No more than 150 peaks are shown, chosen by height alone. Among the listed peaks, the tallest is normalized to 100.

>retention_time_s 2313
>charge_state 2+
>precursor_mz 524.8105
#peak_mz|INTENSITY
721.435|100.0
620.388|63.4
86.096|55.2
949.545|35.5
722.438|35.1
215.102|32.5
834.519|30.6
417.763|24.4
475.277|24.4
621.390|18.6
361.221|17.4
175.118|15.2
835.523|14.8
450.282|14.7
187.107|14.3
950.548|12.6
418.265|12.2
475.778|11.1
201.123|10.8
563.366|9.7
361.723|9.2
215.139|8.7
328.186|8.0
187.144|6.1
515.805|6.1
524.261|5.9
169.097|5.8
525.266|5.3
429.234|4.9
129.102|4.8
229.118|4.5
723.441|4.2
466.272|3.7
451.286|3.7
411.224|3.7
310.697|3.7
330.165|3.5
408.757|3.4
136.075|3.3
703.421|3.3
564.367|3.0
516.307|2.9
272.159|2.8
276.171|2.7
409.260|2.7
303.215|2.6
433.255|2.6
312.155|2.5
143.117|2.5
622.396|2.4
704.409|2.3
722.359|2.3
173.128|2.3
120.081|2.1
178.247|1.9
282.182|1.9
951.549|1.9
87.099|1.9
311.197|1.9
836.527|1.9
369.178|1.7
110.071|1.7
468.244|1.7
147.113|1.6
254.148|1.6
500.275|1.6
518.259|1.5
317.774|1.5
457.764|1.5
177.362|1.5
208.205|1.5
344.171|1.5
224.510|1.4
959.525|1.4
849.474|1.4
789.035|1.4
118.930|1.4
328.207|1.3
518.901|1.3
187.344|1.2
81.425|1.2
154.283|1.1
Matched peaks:
- y1, 175.118
- y2, 303.215
- y3, 450.282
- y4, 563.366
- y5, 620.388
- y5^2+, 310.697
- y6, 721.435
- y6^2+, 361.221
- y7, 834.519
- y7^2+, 417.763
- y8, 949.545
- y8^2+, 475.277
- b2, 215.102
- b3, 328.186
- b4, 429.234
- y3-17, 433.255
- y6-18, 703.421
- y6-17, 704.409
- y7-18^2+, 408.757
- y8-18^2+, 466.272
- b4-18, 411.224
- b5-18, 468.244
- a2, 187.107
- parent-18^2+, 515.805
- internal IT-28, 187.144
- internal DI-28, 201.123
- internal IT, 215.139
- internal DI, 229.118
- internal ITG-18, 254.148
- internal ITG, 272.159
- internal FK, 276.171
- internal DIT-18, 312.155
- internal DIT, 330.165
- imm L/I, 86.096
- imm F, 120.081
- imm L/I isotope, 87.099
- y5^2+ isotope, 311.197
- y6^2+ isotope, 361.723
- y7-18^2+ isotope, 409.260
- y7^2+ isotope, 418.265
- y3 isotope, 451.286
- y8^2+ isotope, 475.778
- parent-18^2+ isotope, 516.307
- y4 isotope, 564.367
- y5 isotope, 621.390
- y5 2nd isotope, 622.396
- y6 isotope, 722.438
- y6 2nd isotope, 723.441
- y7 isotope, 835.523
- y7 2nd isotope, 836.527
- y8 isotope, 950.548
- y8 2nd isotope, 951.549
Match: VDITGIFKR
Estimated confidence: 0.99
Mods: none | Formula: C48H81N13O13 | Share of listed intensity explained: 91% | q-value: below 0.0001 | Observed mass: 1047.606 Da | Order taken from the database: none

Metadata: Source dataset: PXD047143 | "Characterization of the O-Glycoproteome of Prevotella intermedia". Sample source (organism): Prevotella intermedia ATCC 25611 = DSM 20706. The digesting enzyme was trypsin. Run on Orbitrap Fusion Lumos.